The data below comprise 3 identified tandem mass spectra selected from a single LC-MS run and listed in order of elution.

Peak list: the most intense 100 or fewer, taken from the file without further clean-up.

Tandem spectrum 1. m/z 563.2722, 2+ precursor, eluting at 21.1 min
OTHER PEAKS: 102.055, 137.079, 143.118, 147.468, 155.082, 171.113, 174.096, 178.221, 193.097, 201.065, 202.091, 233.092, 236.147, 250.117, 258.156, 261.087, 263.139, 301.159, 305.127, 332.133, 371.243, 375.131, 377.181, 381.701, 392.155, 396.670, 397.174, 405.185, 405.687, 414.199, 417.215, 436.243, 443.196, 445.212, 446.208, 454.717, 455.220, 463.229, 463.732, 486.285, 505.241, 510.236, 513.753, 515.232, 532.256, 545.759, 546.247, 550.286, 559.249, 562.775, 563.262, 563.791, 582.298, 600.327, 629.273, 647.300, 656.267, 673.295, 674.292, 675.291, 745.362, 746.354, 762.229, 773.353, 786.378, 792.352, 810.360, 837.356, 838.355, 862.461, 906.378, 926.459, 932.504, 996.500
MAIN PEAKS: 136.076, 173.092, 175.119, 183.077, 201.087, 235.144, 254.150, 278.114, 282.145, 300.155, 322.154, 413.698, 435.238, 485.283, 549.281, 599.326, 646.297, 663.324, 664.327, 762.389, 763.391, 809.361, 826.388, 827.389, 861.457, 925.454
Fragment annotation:
  826.39 y(6)+
  663.32 y(5)+
  201.09 b(2)+
  136.08 Imm-Y
  762.39 y(6)-CH4SO+
  599.33 y(5)-CH4SO+
  549.28 y(4)+
  827.39 y(6)+ iso1
  173.09 a(2)+
  925.45 y(7)+
  183.08 b(2)-H2O+
  300.16 b(3)+
  763.39 y(6)-CH4SO+ iso1
  413.70 y(6)++
  861.46 y(7)-CH4SO+
  664.33 y(5)+ iso1
  235.14 internal VY-CO
  322.15 y(2)+
  485.28 y(4)-CH4SO+
  435.24 y(3)+
  282.15 b(3)-H2O+
  175.12 y(1)+
  278.11 internal YN
  809.36 y(6)-NH3+
  646.30 y(5)-NH3+
  926.46 y(7)+ iso1
  405.19 y(6)-NH3++
  550.29 y(4)+ iso1
  263.14 internal VY
  600.33 y(5)-CH4SO+ iso1
  862.46 y(7)-CH4SO+ iso1
  258.16 y(2)-CH4SO+
  445.21 b(4)-H2O+
  371.24 y(3)-CH4SO+
  454.72 y(7)-NH3++
  414.20 y(6)++ iso1
  202.09 b(2)+ iso1
  137.08 Imm-Y iso1
  102.06 a(1)+
  405.69 y(6)-NH3++ iso1
  673.30 b(6)-H2O+
  377.18 internal VYN
  392.16 internal YNN
  810.36 y(6)-NH3+ iso1
  486.29 y(4)-CH4SO+ iso1
  532.26 y(4)-NH3+
  996.50 y(8)+
  436.24 y(3)+ iso1
  171.11 internal AV
  143.12 internal AV-CO
  301.16 b(3)+ iso1
  647.30 y(5)-NH3+ iso1
  381.70 y(6)-CH4SO++
  505.24 internal YNNI
  786.38 b(7)-H2O+
  250.12 internal YN-CO
  446.21 b(4)-H2O+ iso1
  174.10 a(2)+ iso1
  236.15 internal VY-CO iso1
  305.13 y(2)-NH3+
  455.22 y(7)-NH3++ iso1
  932.50 y(8)-CH4SO+
  559.25 b(5)-H2O+
Best candidate: EAVYNNIM[+15.9949]R
Certainty: 0.99
Error: +1.2 ppm | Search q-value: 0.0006 | Stretches of unproven order: none

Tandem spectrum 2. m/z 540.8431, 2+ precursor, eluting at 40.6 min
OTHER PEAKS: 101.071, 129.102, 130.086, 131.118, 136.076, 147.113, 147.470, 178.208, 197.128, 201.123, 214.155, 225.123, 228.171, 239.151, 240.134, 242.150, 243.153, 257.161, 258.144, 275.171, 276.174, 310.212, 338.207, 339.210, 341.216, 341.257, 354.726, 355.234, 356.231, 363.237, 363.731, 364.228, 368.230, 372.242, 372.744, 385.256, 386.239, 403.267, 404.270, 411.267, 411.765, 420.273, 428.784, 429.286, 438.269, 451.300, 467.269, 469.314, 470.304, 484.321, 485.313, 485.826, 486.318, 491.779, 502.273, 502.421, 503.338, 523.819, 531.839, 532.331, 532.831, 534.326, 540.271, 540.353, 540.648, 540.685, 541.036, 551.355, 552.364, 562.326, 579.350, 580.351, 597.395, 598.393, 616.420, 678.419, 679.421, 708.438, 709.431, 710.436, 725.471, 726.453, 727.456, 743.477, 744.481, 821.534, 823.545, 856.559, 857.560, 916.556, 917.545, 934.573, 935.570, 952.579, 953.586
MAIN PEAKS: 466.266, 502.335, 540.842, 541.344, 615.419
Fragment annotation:
  540.84 precursor++
  541.34 precursor++ iso1
  615.42 y(5)+
  502.34 y(4)+
  466.27 b(4)+
  403.27 y(3)+
  579.35 b(5)+
  338.21 b(3)+
  532.33 precursor-NH3++
  242.15 internal LQ
  743.48 y(6)+
  428.78 y(7)++
  275.17 y(2)+
  355.23 internal LLQ
  129.10 y(1)-H2O+
  726.45 y(6)-NH3+
  147.11 y(1)+
  363.73 y(6)-NH3++
  372.24 y(6)++
  532.83 precursor-NH3++ iso1
  616.42 y(5)+ iso1
  101.07 Imm-Q
  258.14 y(2)-NH3+
  257.16 y(2)-H2O+
  429.29 y(7)++ iso1
  934.57 b(8)+
  503.34 y(4)+ iso1
  467.27 b(4)+ iso1
  310.21 a(3)+
  580.35 b(5)+ iso1
  678.42 b(6)+
  551.36 a(5)+
  197.13 a(2)+
  130.09 y(1)-NH3+
  744.48 y(6)+ iso1
  935.57 b(8)+ iso1
  438.27 a(4)+
  598.39 y(5)-NH3+
  404.27 y(3)+ iso1
  339.21 b(3)+ iso1
  386.24 y(3)-NH3+
  356.23 internal VKQ
  228.17 internal VK
  372.74 y(6)++ iso1
  727.46 y(6)-NH3+ iso1
  225.12 b(2)+
  469.31 internal QIVK
  856.56 y(7)+
  385.26 y(3)-H2O+
  364.23 y(6)-NH3++ iso1
  214.16 internal LQ-CO
  916.56 b(8)-H2O+
  679.42 b(6)+ iso1
  531.84 precursor-H2O++
  420.27 y(7)-NH3++
  562.33 b(5)-NH3+
  243.15 internal LQ iso1
  341.26 internal IVK
  917.55 b(8)-NH3+
  276.17 y(2)+ iso1
  484.32 y(4)-H2O+
  552.36 a(5)+ iso1
  341.22 internal QIV
  857.56 y(7)+ iso1
Best candidate: [-17.0265]-QLLQIVKQK
Certainty: 0.99
Error: +1.3 ppm | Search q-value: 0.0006 | Stretches of unproven order: Q1-L2

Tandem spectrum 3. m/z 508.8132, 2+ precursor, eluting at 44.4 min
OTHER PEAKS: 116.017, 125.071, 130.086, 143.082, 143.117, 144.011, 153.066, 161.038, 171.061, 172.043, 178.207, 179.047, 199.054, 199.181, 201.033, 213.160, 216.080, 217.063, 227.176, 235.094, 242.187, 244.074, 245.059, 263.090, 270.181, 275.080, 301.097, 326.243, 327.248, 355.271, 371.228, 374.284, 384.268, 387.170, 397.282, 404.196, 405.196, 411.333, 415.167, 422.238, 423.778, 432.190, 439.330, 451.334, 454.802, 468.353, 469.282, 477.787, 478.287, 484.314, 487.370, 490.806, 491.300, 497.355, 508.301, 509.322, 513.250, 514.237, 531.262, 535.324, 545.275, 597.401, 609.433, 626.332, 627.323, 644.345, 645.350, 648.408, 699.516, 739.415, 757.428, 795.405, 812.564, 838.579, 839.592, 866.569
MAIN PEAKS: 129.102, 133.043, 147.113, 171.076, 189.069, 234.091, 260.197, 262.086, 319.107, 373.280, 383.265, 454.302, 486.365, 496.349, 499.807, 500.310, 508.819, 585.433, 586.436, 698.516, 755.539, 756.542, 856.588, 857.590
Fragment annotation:
  755.54 y(7)+
  234.09 a(2)+
  585.43 y(5)+
  756.54 y(7)+ iso1
  133.04 a(1)+
  262.09 b(2)+
  147.11 y(1)+
  499.81 precursor-H2O++
  856.59 y(8)+
  486.37 y(4)+
  260.20 y(2)+
  319.11 b(3)+
  373.28 y(3)+
  383.27 internal GIVL
  508.82 precursor++
  500.31 precursor-H2O++ iso1
  698.52 y(6)+
  129.10 y(1)-H2O+
  586.44 y(5)+ iso1
  857.59 y(8)+ iso1
  326.24 internal IVL
  509.32 precursor++ iso1
  130.09 y(1)-NH3+
  301.10 b(3)-H2O+
  404.20 a(4)+
  644.35 b(6)+
  270.18 internal GIV
  468.35 y(4)-H2O+
  432.19 b(4)+
  244.07 b(2)-H2O+
  487.37 y(4)+ iso1
  531.26 b(5)+
  213.16 internal IV
  739.42 b(7)-H2O+
  699.52 y(6)+ iso1
  439.33 internal IVLL
  626.33 b(6)-H2O+
  227.18 internal LL
  235.09 a(2)+ iso1
  757.43 b(7)+
  371.23 internal TGIV
  374.28 y(3)+ iso1
  199.18 internal LL-CO
  405.20 a(4)+ iso1
  645.35 b(6)+ iso1
  838.58 y(8)-H2O+
  355.27 y(3)-H2O+
  327.25 internal IVL iso1
  263.09 b(2)+ iso1
  384.27 internal GIVL iso1
  242.19 y(2)-H2O+
  513.25 b(5)-H2O+
  839.59 y(8)-H2O+ iso1
Best candidate: C[+57.0215]TGIVLLIK
Certainty: 0.99
Error: +1.8 ppm | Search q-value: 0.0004 | Stretches of unproven order: none

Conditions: Sample conditions: run type: standard; material: synthetic tryptic peptide pool. Instrument = Orbitrap Fusion ETD; fragmentation = HCD. The sample consists of synthetic peptides.